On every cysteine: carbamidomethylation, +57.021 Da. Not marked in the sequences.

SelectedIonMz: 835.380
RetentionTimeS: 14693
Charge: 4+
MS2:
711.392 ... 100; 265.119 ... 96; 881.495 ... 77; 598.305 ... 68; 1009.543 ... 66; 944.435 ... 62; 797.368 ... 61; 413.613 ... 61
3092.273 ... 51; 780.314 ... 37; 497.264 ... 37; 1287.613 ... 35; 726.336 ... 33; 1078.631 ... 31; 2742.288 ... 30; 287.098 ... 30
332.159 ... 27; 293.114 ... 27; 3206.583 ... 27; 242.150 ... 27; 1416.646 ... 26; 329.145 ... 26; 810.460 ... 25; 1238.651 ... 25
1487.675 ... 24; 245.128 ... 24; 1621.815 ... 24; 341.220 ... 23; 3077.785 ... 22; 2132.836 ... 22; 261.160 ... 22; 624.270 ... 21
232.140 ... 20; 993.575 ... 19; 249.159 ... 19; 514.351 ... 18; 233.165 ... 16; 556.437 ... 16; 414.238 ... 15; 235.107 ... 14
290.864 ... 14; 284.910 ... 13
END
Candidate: YEPFSFADDIGSNNCGYYDLQAVLTHQGR selected as M+1 (prob. 80%) or YEPFSFADDIGSNNCGYYDLQ(+0.98)AVLTHQGR (prob. 5%)
Protein match: Ubiquitin carboxyl-terminal hydrolase 14 (USP14, P54578); Species: Homo sapiens; Precursor neutral mass: 3337.491 Da (M+1 peak)
Peak labels, assuming the first:
y(2) 232.140
a(2) 265.119
b(2) 293.114
internal-PFS 332.159
y(4) 497.264
y(5) 598.305
b(5) 624.270
y(6) 711.392
y(7) 810.460
y(8) 881.495
y(9) 1009.543

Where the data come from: Taxonomy: Homo sapiens. Protease used: trypsin. Fragmentation used: HCD.